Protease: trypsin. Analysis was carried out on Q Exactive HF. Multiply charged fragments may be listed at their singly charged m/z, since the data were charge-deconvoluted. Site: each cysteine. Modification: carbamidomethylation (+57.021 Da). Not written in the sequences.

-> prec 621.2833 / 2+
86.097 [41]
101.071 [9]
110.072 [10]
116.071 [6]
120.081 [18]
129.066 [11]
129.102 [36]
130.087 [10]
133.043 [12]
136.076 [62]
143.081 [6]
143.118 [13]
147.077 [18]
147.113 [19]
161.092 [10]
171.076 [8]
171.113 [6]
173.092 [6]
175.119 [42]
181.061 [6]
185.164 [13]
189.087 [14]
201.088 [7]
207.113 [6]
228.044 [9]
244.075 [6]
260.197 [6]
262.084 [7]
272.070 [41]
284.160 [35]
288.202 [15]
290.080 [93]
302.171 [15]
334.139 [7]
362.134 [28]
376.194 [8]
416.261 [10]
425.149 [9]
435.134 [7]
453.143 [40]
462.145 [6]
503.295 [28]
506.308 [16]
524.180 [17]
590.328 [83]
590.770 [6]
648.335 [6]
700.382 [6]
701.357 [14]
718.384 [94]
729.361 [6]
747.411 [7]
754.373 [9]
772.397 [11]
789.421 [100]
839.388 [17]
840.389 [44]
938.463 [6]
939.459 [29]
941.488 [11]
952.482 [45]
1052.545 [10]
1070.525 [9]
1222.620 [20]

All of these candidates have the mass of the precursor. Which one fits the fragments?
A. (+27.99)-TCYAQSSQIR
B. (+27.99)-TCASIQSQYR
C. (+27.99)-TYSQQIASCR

Answer: A
How many b and y ions does each candidate match? 11 for A, 3 for B and 1 for C.

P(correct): 0.90
Marked peaks:
86.097 imm(L/I)
101.071 imm(Q)
133.043 imm(C(cam))
136.076 imm(Y)
175.119 y1
262.084 a2
272.070 b2-H2O
288.202 y2
290.080 b2
416.261 y3
425.149 a3
435.134 b3-H2O
453.143 b3
503.295 y4
524.180 b4
590.328 y5
701.357 y6-NH3
718.384 y6
772.397 y7-NH3
789.421 y7
952.482 y8